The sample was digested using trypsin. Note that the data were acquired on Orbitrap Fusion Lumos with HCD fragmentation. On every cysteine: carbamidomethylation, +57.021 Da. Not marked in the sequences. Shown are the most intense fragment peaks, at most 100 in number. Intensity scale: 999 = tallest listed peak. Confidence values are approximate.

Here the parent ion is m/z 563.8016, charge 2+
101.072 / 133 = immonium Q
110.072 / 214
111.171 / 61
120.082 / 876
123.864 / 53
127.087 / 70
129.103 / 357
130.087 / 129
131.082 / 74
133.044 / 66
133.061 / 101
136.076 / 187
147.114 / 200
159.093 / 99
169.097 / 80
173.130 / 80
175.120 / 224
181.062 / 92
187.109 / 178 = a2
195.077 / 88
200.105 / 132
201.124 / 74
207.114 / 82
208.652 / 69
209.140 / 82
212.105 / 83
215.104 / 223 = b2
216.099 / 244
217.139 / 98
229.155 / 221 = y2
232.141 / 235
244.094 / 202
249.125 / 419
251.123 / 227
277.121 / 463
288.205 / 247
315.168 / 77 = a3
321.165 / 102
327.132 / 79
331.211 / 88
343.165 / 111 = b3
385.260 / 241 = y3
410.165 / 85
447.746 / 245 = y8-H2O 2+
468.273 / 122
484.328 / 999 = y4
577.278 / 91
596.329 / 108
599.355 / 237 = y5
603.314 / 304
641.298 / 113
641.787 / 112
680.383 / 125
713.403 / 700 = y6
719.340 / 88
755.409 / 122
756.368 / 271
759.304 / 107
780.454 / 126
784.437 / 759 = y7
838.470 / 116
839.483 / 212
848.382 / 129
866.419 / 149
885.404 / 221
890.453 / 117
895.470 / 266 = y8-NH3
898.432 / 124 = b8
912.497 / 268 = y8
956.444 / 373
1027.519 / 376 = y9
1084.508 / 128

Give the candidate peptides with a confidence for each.
VDQANDVRPL, 99%

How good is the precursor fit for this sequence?
Theoretical m/z = 563.7962, thus error = +9.6 ppm.

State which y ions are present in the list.
y2, y3, y4, y5, y6, y7, y8 and y9.

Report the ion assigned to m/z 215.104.
m/z 215.104: b2, the first 2 residues (VD), charge 1+.